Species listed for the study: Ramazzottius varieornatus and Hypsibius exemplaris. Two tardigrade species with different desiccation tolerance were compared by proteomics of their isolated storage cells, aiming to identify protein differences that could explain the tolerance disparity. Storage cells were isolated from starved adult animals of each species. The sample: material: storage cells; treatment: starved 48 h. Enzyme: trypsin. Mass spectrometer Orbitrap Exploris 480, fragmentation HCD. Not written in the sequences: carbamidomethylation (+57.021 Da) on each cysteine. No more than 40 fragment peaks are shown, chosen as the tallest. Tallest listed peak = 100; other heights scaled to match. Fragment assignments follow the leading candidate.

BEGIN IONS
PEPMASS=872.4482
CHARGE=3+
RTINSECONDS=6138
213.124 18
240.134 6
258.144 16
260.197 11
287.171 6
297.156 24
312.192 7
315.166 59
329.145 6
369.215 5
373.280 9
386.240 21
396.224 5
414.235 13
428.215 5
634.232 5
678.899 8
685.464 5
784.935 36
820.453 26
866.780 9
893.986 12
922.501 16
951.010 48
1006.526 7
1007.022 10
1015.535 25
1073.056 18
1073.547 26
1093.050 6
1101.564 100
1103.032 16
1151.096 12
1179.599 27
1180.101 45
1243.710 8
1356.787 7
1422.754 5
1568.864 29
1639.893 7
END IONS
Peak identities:
m/z 260.197: y2 +IK
m/z 373.280: y3 +L
m/z 685.464: y6 +ALQ
m/z 1243.710: y11
m/z 1356.787: y12 +I
m/z 678.899: y12^2
m/z 1568.864: y14 +PD
m/z 784.935: y14^2
m/z 1639.893: y15 +A
m/z 820.453: y15^2
m/z 893.986: y16^2 +F
m/z 922.501: y17^2 +G
m/z 951.010: y18^2 +G
m/z 1015.535: y19^2 +E
m/z 1073.056: y20^2 +D
m/z 1101.564: y21^2 +G
m/z 1151.096: y22^2 +V
m/z 1179.599: y23^2 +G
m/z 258.144: b3 +SAV
m/z 315.166: b4 +G
m/z 414.235: b5 +V
m/z 1006.526: y19-H2O^2
m/z 1007.022: y19-NH3^2
m/z 1093.050: y21-NH3^2
m/z 240.134: b3-H2O
m/z 297.156: b4-H2O
m/z 396.224: b5-H2O
m/z 287.171: a4
m/z 386.240: a5
m/z 866.780: precursor-NH3^3
m/z 329.145: internal GVGD
m/z 428.215: internal DALQ
m/z 1180.101: y23^2 M+1
Sequence: SAVGVGDEGGFAPDITEGRDALQLIK (very high, 99%)
Mods: none; Elemental formula: C113H183N31O40; Intensity explained: 88%; Bonds covered: 15 of 25; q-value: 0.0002; Measured neutral mass: 2614.323 Da